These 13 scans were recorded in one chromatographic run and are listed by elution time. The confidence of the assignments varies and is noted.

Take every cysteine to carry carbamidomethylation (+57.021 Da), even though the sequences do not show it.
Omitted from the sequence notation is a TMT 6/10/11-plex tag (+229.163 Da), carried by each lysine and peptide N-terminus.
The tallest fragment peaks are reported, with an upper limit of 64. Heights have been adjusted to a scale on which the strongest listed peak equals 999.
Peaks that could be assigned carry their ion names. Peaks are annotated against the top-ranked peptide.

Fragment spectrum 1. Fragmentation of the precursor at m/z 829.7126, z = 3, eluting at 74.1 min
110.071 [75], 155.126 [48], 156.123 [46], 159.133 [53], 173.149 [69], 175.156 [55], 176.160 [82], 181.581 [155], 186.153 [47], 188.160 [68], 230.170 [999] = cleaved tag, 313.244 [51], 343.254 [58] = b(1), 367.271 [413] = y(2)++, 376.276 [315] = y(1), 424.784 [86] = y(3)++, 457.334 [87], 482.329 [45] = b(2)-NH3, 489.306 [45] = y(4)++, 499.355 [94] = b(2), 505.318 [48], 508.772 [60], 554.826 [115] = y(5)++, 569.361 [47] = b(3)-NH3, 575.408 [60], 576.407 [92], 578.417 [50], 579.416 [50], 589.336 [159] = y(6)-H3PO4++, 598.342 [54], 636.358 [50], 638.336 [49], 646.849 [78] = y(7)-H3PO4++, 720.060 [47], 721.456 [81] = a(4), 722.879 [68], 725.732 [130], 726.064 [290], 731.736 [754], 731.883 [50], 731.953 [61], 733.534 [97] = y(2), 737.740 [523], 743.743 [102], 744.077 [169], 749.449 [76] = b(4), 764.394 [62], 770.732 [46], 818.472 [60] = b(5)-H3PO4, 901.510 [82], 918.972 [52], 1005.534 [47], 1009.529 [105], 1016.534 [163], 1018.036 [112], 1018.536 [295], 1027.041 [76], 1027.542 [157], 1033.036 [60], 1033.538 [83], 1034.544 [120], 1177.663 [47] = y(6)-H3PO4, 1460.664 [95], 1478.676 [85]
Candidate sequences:
1. LRSYS[Phospho]T[Phospho]DS[Phospho]MEDKK (strong, 95%)

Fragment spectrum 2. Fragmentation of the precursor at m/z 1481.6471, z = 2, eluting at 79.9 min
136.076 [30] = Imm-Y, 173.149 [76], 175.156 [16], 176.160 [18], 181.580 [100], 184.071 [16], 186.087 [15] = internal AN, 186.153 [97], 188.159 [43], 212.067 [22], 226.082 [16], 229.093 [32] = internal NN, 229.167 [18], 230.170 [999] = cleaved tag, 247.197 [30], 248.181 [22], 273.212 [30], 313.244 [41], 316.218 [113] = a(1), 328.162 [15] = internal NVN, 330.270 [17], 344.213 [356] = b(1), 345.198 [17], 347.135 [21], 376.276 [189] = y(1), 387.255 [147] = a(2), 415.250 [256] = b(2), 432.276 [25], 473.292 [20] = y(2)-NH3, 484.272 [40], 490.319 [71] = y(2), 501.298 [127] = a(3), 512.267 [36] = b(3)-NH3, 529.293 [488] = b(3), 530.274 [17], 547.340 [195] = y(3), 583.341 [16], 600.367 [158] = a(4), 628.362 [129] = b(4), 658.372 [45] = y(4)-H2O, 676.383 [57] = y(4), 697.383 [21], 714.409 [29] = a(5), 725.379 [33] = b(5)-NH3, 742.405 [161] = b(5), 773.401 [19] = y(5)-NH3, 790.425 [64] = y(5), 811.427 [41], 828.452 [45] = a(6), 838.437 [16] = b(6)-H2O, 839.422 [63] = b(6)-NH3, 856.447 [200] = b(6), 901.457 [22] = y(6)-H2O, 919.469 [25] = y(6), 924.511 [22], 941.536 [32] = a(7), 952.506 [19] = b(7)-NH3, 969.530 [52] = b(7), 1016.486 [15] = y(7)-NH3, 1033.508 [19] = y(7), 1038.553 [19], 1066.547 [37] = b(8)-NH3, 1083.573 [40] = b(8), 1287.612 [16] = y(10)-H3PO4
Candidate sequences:
1. NANVNNLNYS[Phospho]YAS[Phospho]NNENEGNK picked at isotope +1 (weak, 60%)
2. NANVNNLNY[Phospho]SYAS[Phospho]NNENEGNK picked at isotope +1 (very weak, 15%)
3. NANVNNLNYSY[Phospho]AS[Phospho]NNENEGNK picked at isotope +1 (very weak, 10%)
4. NANVNNLNY[Phospho]S[Phospho]YASNNENEGNK picked at isotope +1 (very weak, 5%)
These differ only in where the modification sits.

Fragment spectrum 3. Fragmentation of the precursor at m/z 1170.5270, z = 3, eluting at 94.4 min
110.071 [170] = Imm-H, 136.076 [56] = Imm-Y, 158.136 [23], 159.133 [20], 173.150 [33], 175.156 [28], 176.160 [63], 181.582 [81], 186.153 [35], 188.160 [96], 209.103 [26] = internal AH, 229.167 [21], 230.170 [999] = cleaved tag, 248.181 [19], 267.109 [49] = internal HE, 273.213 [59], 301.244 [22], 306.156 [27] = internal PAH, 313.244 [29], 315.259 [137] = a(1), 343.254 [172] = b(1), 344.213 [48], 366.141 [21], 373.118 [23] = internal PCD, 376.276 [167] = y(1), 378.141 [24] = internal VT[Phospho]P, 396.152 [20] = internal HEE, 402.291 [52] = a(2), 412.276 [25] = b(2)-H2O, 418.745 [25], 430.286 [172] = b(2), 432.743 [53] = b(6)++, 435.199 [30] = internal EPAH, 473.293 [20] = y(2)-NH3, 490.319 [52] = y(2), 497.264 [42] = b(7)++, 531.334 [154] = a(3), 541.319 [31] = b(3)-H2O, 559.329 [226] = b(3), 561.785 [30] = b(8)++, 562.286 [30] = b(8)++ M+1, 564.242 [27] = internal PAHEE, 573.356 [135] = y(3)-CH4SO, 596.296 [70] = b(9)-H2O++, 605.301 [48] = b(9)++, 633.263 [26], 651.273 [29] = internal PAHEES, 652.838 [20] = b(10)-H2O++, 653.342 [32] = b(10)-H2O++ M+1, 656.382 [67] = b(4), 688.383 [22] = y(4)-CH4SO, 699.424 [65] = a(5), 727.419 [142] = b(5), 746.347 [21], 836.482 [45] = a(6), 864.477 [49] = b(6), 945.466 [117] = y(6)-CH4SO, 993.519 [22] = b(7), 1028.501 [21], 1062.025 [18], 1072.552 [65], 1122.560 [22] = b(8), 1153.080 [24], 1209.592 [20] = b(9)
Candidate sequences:
1. LSEPAHEESIYFTYRS[Phospho]VT[Phospho]PCDM[Oxidation]NK picked at isotope +1 (very weak, 20%)
2. LSEPAHEESIY[Phospho]FTYRSVT[Phospho]PCDM[Oxidation]NK picked at isotope +1 (very weak, 15%)
3. LSEPAHEES[Phospho]IYFTYRS[Phospho]VTPCDM[Oxidation]NK picked at isotope +1 (very weak, 10%)
4. LSEPAHEESIYFT[Phospho]YRSVT[Phospho]PCDM[Oxidation]NK picked at isotope +1 (very weak, 10%)
These differ only in where the modification sits.

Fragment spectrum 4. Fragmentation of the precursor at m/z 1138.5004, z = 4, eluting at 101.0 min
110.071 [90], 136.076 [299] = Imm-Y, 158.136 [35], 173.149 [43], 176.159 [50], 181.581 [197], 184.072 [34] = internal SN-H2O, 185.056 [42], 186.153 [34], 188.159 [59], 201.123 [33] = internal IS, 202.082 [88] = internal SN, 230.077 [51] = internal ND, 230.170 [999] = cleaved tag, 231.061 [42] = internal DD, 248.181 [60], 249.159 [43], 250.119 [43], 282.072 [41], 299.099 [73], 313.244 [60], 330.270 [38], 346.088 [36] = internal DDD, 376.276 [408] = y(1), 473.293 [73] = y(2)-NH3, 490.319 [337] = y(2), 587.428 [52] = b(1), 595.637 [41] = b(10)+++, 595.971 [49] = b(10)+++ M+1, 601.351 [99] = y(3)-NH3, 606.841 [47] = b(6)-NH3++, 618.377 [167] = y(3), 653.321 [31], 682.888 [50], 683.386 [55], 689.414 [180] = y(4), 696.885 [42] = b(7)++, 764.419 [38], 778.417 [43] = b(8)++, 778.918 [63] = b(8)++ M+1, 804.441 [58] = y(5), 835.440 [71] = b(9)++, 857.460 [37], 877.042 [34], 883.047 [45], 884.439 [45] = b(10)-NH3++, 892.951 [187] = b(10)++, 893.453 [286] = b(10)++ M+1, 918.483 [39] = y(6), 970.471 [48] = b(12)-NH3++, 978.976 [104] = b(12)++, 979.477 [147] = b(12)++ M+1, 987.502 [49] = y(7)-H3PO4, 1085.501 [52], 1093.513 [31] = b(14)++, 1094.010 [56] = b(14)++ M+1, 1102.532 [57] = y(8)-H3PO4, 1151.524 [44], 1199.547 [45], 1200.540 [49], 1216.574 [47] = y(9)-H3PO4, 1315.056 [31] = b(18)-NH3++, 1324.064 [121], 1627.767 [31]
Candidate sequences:
1. KNERENYYNDGDNDDDDDISNYLNDS[Phospho]NDAQNK picked at isotope +1 (weak, 55%)
2. KNERENYYNDGDN[Deamidated]DDDDDISNYLNDS[Phospho]NDAQNK (weak, 40%)
A deamidated peptide is hard to tell from a heavier isotope of the unmodified one.

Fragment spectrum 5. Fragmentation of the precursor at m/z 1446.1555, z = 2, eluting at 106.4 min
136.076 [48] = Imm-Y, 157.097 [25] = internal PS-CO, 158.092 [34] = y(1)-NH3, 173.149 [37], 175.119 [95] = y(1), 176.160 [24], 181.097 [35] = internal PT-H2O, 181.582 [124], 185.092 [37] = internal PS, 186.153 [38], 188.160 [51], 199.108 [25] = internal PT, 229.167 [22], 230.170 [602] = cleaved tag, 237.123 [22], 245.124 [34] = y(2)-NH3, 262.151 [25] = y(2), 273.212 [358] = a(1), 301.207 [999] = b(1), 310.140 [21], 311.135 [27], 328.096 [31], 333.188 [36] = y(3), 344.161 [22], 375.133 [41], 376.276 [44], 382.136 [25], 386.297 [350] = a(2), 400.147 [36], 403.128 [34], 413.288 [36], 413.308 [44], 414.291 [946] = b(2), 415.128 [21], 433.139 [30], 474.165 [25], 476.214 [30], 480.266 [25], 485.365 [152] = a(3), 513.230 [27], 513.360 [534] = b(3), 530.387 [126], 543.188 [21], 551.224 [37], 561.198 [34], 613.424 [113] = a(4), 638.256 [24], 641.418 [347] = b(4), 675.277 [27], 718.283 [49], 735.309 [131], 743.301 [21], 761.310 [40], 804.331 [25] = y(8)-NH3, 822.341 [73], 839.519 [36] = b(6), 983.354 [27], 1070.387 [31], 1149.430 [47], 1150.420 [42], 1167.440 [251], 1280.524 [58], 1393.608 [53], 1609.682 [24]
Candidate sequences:
1. AIVQPTYN[Deamidated]S[Phospho]SEILPSCSPSGCASR (very weak, 25%)
2. AIVQPTYNSSEILPS[Phospho]CSPSGCASR picked at isotope +1 (very weak, 10%)
3. AIVQPTY[Phospho]NSSEILPSCSPSGCASR picked at isotope +1 (very weak, 5%)
4. AIVQPTYNSSEILPSCS[Phospho]PSGCASR picked at isotope +1 (very weak, 5%)

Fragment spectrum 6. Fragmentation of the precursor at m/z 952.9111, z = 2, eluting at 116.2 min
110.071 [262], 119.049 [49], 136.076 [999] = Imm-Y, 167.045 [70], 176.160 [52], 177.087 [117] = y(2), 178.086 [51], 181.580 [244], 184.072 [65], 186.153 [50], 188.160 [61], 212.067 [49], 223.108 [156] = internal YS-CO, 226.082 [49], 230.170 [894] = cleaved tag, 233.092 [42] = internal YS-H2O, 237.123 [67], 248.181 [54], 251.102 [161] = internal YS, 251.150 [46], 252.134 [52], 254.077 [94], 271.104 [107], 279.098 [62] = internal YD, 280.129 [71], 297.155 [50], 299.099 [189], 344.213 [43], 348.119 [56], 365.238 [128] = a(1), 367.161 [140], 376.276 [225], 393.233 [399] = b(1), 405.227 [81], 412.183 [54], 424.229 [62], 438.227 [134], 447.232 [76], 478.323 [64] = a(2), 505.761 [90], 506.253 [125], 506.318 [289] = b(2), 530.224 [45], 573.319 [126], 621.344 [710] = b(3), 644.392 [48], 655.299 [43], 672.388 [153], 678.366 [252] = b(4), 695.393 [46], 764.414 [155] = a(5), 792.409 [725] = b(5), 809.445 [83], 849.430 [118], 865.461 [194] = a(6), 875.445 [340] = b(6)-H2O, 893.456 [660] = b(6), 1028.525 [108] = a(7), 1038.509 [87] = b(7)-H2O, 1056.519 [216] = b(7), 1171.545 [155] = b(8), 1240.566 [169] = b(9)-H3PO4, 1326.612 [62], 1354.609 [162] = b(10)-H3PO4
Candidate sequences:
1. YIDGNTYDS[Phospho]NIYSA (strong, 95%)

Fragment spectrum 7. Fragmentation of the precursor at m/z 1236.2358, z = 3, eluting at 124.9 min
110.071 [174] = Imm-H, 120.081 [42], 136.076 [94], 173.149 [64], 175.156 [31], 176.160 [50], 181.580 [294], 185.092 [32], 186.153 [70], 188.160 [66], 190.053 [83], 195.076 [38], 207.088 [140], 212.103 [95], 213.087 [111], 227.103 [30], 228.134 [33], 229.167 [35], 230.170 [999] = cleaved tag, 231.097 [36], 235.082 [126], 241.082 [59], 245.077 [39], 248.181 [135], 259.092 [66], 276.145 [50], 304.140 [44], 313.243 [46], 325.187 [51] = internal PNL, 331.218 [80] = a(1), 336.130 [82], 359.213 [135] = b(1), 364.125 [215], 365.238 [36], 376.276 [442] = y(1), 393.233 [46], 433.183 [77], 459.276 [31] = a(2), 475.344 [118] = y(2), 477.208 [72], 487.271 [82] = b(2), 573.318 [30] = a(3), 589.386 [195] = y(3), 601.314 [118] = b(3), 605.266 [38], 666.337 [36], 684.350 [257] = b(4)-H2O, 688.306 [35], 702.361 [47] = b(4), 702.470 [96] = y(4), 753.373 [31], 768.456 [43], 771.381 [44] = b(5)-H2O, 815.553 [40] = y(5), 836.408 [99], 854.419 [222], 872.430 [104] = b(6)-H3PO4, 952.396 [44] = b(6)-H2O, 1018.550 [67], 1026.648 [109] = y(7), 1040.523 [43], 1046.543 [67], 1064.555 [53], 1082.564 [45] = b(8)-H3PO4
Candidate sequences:
1. EQNTST[Phospho]PLPS[Phospho]HEIQTESMNS[Phospho]PNLLNVK (very weak, 15%)
2. EQNTST[Phospho]PLPSHEIQTES[Phospho]MNS[Phospho]PNLLNVK (very weak, 15%)
3. EQNTS[Phospho]TPLPS[Phospho]HEIQTESMNS[Phospho]PNLLNVK (very weak, 10%)
4. EQNTS[Phospho]TPLPSHEIQTES[Phospho]MNS[Phospho]PNLLNVK (very weak, 10%)
These differ only in where the modification sits.

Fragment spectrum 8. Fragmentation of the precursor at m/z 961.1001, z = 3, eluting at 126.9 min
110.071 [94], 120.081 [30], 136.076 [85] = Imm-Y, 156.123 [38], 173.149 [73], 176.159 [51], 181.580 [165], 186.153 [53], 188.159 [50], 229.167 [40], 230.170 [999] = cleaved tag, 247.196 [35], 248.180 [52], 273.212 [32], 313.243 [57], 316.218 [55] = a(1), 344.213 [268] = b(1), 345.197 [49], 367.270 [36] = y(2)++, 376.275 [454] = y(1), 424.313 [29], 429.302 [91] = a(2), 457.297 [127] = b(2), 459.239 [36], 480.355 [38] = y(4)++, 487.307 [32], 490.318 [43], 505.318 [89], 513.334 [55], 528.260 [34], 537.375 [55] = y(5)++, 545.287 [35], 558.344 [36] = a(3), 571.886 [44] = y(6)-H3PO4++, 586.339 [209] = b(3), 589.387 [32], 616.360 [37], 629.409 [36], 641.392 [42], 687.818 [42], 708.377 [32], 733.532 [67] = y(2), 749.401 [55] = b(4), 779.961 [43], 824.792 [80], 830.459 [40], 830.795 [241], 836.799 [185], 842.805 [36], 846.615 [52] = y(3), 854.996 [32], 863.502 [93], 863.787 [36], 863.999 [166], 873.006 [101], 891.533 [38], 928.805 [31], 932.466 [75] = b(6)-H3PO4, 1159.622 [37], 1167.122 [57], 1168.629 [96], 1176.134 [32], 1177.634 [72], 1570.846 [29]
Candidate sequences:
1. NIEYS[Phospho]NS[Phospho]S[Phospho]YNS[Phospho]NIIKK (very weak, 35%)
2. NIEYS[Phospho]NSS[Phospho]Y[Phospho]NS[Phospho]NIIKK (very weak, 30%)
3. NIEYS[Phospho]NS[Phospho]SY[Phospho]NS[Phospho]NIIKK (very weak, 20%)
4. NIEYSNS[Phospho]S[Phospho]Y[Phospho]NS[Phospho]NIIKK (very weak, 10%)
These differ only in where the modification sits.

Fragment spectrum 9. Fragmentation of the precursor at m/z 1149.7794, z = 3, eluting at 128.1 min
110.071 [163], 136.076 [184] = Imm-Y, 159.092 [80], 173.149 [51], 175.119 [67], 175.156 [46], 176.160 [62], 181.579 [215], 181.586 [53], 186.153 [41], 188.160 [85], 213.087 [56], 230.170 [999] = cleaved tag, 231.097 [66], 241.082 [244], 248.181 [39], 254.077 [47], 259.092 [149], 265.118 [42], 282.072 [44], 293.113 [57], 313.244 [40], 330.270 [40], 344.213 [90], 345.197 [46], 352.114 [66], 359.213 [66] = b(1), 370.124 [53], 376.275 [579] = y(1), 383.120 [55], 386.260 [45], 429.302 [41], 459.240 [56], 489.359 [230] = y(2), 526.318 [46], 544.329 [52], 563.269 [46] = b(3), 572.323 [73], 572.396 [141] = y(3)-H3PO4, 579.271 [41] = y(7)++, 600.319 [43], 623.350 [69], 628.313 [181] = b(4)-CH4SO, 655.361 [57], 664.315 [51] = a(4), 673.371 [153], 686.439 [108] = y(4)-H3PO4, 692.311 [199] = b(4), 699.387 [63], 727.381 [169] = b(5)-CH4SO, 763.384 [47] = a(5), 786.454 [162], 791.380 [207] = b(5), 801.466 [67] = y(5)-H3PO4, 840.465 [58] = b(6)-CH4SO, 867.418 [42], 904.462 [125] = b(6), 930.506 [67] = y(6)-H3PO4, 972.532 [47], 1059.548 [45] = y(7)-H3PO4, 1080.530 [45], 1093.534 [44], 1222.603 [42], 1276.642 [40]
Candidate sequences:
1. EGM[Oxidation]EVLS[Phospho]S[Phospho]DEEEEEEYEEDNT[Phospho]LK (moderate, 75%)
2. EGM[Oxidation]EVLS[Phospho]SDEEEEEEY[Phospho]EEDNT[Phospho]LK (very weak, 5%)
3. EGM[Oxidation]EVLSS[Phospho]DEEEEEEY[Phospho]EEDNT[Phospho]LK (very weak, 5%)
These differ only in where the modification sits.

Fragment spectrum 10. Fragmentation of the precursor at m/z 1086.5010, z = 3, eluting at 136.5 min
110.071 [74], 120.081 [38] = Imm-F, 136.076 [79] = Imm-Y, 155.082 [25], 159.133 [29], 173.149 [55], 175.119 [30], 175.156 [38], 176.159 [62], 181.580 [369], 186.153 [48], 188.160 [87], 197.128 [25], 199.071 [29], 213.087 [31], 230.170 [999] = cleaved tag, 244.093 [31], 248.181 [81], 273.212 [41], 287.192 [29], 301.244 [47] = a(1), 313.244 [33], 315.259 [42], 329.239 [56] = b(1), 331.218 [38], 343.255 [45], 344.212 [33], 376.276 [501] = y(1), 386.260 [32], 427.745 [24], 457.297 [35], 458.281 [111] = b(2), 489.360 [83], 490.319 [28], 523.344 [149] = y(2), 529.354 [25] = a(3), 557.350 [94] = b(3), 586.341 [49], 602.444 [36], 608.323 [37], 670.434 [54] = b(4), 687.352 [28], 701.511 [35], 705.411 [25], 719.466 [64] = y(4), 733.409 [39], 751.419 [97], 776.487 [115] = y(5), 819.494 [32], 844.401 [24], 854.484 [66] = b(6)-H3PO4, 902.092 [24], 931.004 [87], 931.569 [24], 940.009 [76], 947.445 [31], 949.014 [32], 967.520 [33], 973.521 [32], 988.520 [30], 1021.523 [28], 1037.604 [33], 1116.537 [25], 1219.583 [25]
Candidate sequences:
1. VEVLS[Phospho]DMDNEENYM[Oxidation]NSGDLGPVFK picked at isotope +1 (weak, 60%)
2. VEVLSDMDNEENYM[Oxidation]NS[Phospho]GDLGPVFK picked at isotope +1 (very weak, 15%)
3. VEVLSDM[Oxidation]DNEENY[Phospho]MNSGDLGPVFK picked at isotope +1 (very weak, 10%)
These differ only in where the modification sits.

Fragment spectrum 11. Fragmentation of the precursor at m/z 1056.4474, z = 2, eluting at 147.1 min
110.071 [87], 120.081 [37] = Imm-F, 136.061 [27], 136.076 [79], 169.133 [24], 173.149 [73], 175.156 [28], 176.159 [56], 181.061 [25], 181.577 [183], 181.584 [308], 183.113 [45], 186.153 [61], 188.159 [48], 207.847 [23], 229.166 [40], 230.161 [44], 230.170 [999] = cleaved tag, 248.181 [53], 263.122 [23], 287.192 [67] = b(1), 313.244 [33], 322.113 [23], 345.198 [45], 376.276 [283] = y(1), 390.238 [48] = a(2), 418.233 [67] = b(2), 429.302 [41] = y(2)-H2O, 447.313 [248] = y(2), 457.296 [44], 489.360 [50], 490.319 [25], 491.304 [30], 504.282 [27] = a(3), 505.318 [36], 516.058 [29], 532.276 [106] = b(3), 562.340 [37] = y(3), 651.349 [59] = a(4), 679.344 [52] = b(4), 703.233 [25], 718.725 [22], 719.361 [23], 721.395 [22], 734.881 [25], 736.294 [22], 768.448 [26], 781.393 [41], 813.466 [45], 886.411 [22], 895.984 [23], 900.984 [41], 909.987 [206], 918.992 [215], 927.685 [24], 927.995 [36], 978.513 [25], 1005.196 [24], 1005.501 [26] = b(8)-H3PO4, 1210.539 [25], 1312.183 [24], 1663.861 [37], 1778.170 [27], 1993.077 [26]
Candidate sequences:
1. GMNFT[Phospho]GSVS[Phospho]S[Phospho]LDAK (weak, 60%)
2. GMNFTGS[Phospho]VS[Phospho]S[Phospho]LDAK (very weak, 30%)
These differ only in where the modification sits.

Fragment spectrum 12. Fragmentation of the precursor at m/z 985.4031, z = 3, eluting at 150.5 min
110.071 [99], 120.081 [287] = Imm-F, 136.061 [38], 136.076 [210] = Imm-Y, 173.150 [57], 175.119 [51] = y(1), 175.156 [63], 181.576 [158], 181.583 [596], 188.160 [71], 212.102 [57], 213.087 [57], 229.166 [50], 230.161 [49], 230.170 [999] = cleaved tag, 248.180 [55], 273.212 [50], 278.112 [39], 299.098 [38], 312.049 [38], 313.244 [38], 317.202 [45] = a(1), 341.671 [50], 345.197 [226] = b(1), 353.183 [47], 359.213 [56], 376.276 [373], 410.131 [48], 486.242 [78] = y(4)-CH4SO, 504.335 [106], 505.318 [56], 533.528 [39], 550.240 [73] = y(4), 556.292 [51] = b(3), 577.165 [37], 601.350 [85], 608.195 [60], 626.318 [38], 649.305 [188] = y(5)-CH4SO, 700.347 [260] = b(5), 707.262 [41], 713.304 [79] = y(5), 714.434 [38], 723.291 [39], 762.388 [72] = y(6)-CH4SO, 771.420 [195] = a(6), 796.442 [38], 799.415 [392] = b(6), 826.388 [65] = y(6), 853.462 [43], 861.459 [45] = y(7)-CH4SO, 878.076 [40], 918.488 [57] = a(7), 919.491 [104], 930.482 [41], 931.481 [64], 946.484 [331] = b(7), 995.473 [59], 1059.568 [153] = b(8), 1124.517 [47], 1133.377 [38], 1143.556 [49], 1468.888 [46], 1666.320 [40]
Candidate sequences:
1. DPNSGVFLPS[Phospho]DNT[Phospho]ES[Phospho]VIYNM[Oxidation]NR (moderate, 80%)

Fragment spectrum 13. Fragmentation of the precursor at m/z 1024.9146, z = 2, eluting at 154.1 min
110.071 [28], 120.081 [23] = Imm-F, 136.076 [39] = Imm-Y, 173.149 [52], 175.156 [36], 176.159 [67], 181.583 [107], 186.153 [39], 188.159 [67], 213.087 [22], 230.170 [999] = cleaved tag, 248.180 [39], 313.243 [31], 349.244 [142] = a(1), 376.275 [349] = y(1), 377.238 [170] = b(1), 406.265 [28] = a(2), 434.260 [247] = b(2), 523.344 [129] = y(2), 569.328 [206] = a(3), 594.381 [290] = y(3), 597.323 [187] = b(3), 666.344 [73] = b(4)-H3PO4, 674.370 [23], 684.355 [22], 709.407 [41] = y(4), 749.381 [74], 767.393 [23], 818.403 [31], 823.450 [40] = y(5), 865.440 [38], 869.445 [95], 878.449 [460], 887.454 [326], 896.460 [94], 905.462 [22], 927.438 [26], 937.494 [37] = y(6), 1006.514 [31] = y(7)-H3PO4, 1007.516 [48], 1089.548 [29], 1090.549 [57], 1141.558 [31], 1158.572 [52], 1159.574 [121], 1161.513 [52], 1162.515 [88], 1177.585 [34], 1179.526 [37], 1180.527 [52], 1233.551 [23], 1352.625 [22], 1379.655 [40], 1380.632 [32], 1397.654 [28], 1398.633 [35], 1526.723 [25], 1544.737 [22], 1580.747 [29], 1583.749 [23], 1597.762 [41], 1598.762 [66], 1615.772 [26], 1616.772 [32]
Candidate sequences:
1. FGYS[Phospho]T[Phospho]S[Phospho]NNDAFK (very strong, 98%)

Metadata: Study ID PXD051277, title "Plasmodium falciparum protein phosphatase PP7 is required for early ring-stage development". The sample derives from Plasmodium falciparum 3D7. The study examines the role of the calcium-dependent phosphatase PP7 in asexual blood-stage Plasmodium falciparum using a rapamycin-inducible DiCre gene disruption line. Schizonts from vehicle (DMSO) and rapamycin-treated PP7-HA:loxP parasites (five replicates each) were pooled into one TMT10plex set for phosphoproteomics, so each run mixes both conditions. Sample conditions: strain: 3D7 DiCre PP7-HA:loxP; material: schizonts (saponin-lysed parasite pellet); medium: RPMI 1640 with Albumax II in human erythrocytes; extract: SMOAC phosphopeptide enrichment, basic reversed-phase fractionation; tmt channels: vehicle (DMSO) vs rapamycin-induced PP7 disruption, 5 each; fraction: fraction 4. The protein sample was treated with trypsin for digestion. Which instrument and fragmentation? Orbitrap Eclipse and HCD.